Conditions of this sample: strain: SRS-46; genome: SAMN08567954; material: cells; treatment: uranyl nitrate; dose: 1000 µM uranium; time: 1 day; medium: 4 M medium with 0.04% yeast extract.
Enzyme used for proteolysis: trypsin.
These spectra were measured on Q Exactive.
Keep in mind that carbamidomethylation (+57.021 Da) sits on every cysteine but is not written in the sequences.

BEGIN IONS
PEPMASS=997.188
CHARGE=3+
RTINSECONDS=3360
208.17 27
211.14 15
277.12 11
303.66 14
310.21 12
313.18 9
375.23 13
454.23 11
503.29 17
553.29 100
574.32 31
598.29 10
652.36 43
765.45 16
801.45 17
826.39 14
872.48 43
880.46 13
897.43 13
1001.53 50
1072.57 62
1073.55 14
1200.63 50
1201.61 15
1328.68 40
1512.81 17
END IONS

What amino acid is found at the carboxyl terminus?
Arginine, symbol R.

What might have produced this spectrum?
AGDPLVVLDPADSQVALQQAEANLAQTVR (confidence 99%)

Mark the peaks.
* 375.23 = y3 +TVR
* 503.29 = y4 +Q
* 574.32 = y5 +A
* 801.45 = y7 +NL
* 872.48 = y8 +A
* 1001.53 = y9 +E
* 1072.57 = y10 +A
* 1200.63 = y11 +Q
* 1328.68 = y12 +Q
* 1512.81 = y14 +AL
* 454.23 = b5
* 553.29 = b6 +V
* 652.36 = b7 +V
* 765.45 = b8 +L
* 880.46 = b9 +D
* 211.14 = int(PL)
* 310.21 = int(PLV)
* 313.18 = int(ALQ)

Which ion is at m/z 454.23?
The signal at m/z 454.23 is annotated b5: the first 5 residues (AGDPL), charge 1+.

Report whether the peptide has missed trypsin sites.
Missed sites: 0.